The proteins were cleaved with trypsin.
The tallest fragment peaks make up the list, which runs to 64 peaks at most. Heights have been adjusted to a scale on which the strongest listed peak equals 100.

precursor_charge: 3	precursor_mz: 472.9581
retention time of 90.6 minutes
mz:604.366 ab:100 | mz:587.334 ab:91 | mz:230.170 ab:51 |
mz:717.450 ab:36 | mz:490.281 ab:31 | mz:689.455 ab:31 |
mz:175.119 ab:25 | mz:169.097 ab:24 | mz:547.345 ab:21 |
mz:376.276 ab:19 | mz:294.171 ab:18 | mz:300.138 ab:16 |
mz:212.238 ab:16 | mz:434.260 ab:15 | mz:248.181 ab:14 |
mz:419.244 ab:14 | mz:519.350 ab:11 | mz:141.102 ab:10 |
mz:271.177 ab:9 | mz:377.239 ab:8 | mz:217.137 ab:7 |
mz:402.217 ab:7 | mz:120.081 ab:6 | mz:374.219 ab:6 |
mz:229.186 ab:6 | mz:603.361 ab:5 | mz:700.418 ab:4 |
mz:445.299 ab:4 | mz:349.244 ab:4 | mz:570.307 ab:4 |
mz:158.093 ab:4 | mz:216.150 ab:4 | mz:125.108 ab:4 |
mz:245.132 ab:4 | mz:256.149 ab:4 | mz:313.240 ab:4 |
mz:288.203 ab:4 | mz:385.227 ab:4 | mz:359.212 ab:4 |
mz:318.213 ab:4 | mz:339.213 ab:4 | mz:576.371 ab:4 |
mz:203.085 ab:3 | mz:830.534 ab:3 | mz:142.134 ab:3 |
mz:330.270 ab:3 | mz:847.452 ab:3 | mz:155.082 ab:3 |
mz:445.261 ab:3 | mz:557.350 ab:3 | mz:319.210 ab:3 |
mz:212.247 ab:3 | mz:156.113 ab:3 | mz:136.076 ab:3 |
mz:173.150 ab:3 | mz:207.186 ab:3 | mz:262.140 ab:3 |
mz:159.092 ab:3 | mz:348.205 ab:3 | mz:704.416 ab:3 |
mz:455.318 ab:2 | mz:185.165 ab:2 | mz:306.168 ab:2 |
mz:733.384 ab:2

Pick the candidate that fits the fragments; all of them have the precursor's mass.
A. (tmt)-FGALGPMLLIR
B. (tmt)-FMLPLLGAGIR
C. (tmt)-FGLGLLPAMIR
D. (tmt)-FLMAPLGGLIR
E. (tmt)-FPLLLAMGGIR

Select C ((tmt)-FGLGLLPAMIR). Ion types: b and y; matched: 4 for A, 3 for B, 13 for C, 3 for D and 4 for E.

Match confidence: confident, 99%
Fragment annotation: Imm-F at 120.08, PA-CO internal at 141.10, y1-NH3 at 158.09, PA internal at 169.10, y1 at 175.12, AM internal at 203.09, MI-CO internal at 217.14, tag ion at 230.17, MI internal at 245.13, y2-NH3 at 271.18, y2 at 288.20, y5^2 at 294.17, PAM internal at 300.14, a1 at 349.24, b1 at 377.24, y3-NH3 at 402.22, y3 at 419.24, b2 at 434.26, y4 at 490.28, a3 at 519.35, b3 at 547.35, y5-NH3 at 570.31, a4 at 576.37, y5 at 587.33, b4 at 604.37, a5 at 689.46, y6 at 700.42, b5 at 717.45, b6 at 830.53